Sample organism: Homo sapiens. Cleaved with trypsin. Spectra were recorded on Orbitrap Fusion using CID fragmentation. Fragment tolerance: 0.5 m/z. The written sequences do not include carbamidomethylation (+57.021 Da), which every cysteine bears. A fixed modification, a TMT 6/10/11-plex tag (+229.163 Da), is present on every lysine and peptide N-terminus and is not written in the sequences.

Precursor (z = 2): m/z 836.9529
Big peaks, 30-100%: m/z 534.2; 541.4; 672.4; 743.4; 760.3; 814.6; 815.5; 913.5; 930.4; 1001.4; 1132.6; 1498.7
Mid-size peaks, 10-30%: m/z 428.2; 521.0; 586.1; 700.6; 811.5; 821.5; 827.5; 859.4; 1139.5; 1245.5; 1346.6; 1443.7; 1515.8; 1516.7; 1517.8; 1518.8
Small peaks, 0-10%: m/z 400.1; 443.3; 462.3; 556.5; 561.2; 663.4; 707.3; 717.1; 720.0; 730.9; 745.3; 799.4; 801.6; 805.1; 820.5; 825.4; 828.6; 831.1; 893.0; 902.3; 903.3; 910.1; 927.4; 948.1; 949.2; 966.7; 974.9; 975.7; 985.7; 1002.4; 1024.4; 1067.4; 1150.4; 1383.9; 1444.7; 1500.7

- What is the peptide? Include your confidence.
  PTLMAAVPEIMDR
How sure: confident

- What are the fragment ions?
  534.2 = y4, 663.4 = y5, 760.3 = y6, 859.4 = y7, 930.4 = y8, 1001.4 = y9, 1132.6 = y10, 1245.5 = y11, 1346.6 = y12, 428.2 = b2, 541.4 = b3, 672.4 = b4, 743.4 = b5, 814.6 = b6, 913.5 = b7, 1139.5 = b9, 1498.7 = b12, 815.5 = b6 13C, 1002.4 = y9 13C

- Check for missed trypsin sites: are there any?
  The peptide contains none.

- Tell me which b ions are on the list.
  b2, b3, b4, b5, b6, b7, b9 and b12.